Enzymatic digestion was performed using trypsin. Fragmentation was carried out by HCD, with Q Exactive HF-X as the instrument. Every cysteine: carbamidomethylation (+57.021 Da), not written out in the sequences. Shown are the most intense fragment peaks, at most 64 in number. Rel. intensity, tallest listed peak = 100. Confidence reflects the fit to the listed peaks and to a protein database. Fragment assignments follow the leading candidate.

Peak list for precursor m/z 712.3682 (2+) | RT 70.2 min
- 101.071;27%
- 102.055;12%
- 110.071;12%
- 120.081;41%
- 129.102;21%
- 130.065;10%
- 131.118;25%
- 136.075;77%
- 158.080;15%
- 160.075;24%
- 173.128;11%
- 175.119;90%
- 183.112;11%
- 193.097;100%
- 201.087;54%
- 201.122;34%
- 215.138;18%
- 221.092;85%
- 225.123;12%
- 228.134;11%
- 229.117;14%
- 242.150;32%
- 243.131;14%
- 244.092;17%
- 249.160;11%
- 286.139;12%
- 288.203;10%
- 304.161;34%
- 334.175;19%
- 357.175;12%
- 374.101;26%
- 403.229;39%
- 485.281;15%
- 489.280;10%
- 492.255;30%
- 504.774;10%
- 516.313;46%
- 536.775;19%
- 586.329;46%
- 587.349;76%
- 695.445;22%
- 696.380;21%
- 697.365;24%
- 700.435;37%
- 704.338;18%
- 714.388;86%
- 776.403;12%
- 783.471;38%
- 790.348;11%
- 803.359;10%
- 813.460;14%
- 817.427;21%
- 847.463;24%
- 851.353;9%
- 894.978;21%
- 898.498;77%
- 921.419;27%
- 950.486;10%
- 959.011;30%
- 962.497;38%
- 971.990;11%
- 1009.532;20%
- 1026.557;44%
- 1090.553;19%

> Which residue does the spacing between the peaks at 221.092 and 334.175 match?
That is a gap of 113.083, so it matches leucine or isoleucine (L/I) (residue mass 113.084).

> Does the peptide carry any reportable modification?
Modified: yes (oxidation on M6).

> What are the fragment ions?
101.07 (imm(Q)), 102.06 (imm(E)), 136.08 (imm(Y)), 175.12 (y1), 193.10 (a2), 221.09 (b2), 304.16 (y2), 334.18 (b3), 357.18 (internal-LQD), 403.23 (y3), 516.31 (y4), 536.78 (y9-H2O++), 587.35 (y5), 700.44 (y6), 783.47 (y7-CH4SO), 847.46 (y7), 898.50 (y8-CH4SO), 962.50 (y8), 1026.56 (y9-CH4SO), 1090.55 (y9)

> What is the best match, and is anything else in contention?
GYLQDM[Oxidation]LALVER
Reliability: 99%